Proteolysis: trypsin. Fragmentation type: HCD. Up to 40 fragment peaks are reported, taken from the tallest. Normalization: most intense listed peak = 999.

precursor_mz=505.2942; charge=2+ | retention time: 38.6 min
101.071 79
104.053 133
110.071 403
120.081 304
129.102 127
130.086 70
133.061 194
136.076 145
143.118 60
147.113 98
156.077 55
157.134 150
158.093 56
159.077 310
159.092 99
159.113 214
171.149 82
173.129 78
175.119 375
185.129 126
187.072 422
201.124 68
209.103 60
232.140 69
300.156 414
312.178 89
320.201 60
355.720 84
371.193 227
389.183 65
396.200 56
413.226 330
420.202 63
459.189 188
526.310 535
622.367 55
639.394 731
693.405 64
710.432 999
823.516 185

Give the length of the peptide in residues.
Residues: 9.

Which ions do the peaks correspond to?
110.071 [immonium H], 157.134 [internal AL-CO], 158.093 [y1-NH3+], 159.077 [a2+], 175.119 [y1+], 185.129 [internal AL], 187.072 [b2+], 300.156 [b3+], 312.178 [y2+], 320.201 [y5++], 355.720 [y6++], 371.193 [b4+], 396.200 [y3-NH3+], 413.226 [y3+], 526.310 [y4+], 622.367 [y5-NH3+], 639.394 [y5+], 693.405 [y6-NH3+], 710.432 [y6+], 823.516 [y7+]

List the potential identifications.
DALALITHR, probability 0.99

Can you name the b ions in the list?
b2, b3 and b4.

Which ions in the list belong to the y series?
y1, y2, y3, y4, y5, y6 and y7.

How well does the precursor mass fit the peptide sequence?
Against the calculated m/z of 505.2931, the error is +2.2 ppm.

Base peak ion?
mz=710.432; ion=y6+; description=the last 6 residues (ALITHR), charge 1+